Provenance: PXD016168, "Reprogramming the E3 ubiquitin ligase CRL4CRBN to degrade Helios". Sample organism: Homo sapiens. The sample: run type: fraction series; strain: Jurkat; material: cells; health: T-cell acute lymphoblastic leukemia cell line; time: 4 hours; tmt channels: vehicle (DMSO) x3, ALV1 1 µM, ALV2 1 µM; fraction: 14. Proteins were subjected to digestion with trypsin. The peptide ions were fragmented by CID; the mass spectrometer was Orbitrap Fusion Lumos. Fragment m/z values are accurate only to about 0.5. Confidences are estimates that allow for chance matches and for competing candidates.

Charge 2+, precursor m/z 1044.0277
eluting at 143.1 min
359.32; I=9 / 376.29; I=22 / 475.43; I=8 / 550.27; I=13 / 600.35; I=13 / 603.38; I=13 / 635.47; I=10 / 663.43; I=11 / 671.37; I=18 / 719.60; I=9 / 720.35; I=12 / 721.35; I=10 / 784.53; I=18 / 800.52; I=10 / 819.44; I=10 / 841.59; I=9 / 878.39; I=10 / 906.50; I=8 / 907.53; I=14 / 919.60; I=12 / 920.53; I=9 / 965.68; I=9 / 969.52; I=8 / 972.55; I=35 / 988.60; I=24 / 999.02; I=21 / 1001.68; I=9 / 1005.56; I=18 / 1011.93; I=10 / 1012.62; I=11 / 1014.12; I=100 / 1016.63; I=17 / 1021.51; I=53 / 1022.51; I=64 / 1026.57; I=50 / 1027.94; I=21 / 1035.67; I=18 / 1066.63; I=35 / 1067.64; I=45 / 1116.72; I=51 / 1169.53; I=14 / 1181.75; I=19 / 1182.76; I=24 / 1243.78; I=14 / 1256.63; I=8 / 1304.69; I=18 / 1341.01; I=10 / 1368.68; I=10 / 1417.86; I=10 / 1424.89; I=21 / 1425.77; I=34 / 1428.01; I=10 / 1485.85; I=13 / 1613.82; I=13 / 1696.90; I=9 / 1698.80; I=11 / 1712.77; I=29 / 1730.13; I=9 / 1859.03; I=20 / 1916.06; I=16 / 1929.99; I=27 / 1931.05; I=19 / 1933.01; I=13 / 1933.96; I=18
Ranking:
1) [TMT6plex]-C[Carbamidomethyl]C[Carbamidomethyl]LGWDFSTQQVK[TMT6plex]	99%
Theoretical neutral mass: 2086.0382 Da
Share of listed intensity explained: 22%
Protein match: Xylulose kinase (XYLB, O75191)
Location: 9-21
Observed mass: 2086.041 Da
Explained peaks: 376.29 (y1), 475.43 (y2), 603.38 (y3), 919.60 (y6), 1066.63 (y7), 1181.75 (y8), 1424.89 (y10), 550.27 (b2), 663.43 (b3), 720.35 (b4), 906.50 (b5), 1021.51 (b6), 359.32 (y1-17), 635.47 (a3), 878.39 (a5), 920.53 (y6+i)